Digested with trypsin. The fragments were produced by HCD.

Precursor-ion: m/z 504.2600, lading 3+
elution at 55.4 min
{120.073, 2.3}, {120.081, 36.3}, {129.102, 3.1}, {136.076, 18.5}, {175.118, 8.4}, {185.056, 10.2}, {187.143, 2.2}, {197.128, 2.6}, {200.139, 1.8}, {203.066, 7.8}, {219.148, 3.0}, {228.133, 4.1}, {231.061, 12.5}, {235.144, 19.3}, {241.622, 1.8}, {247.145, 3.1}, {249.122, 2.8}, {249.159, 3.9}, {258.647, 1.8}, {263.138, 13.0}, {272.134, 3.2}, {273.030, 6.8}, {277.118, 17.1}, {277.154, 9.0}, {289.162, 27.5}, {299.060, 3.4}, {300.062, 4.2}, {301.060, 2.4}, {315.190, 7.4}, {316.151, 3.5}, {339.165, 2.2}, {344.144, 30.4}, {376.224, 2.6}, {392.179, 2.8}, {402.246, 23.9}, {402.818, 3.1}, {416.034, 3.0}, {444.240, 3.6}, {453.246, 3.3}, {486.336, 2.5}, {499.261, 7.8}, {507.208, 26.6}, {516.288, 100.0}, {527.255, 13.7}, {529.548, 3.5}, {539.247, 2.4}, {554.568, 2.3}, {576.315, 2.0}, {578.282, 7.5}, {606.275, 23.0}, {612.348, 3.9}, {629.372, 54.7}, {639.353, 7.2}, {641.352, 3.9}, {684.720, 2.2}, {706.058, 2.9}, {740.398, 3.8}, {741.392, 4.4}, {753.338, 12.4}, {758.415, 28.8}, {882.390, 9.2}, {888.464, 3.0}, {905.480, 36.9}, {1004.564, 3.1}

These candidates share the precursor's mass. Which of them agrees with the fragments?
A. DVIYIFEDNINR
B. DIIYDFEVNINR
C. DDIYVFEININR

C
Looking at matched b and y ions, we get 5 for A, 5 for B and 16 for C.

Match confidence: fairly high, 90%
Peak labels:
516.288: y4
629.372: y5
905.480: y7
120.081: imm(F)
344.144: b3
758.415: y6
289.162: y2
507.208: b4
402.246: y3
606.275: b5
235.144: int. YV-CO
136.076: imm(Y)
277.118: int. FE
263.138: int. YV
231.061: b2
753.338: b6
882.390: b7
277.154: int. IY
175.118: y1
203.066: a2
499.261: y4-NH3
578.282: a5
315.190: y5(2+)
741.392: y6-NH3
228.133: int. IN
612.348: y5-NH3
249.159: int. IY-CO
740.398: y6-H2O
444.240: y7-H2O(2+)
316.151: a3
453.246: y7(2+)
272.134: y2-NH3
247.145: int. VF
888.464: y7-NH3
219.148: int. VF-CO
392.179: int. DIY
249.122: int. FE-CO
376.224: int. IYV
539.247: int. YVFE
200.139: int. IN-CO
258.647: y4(2+)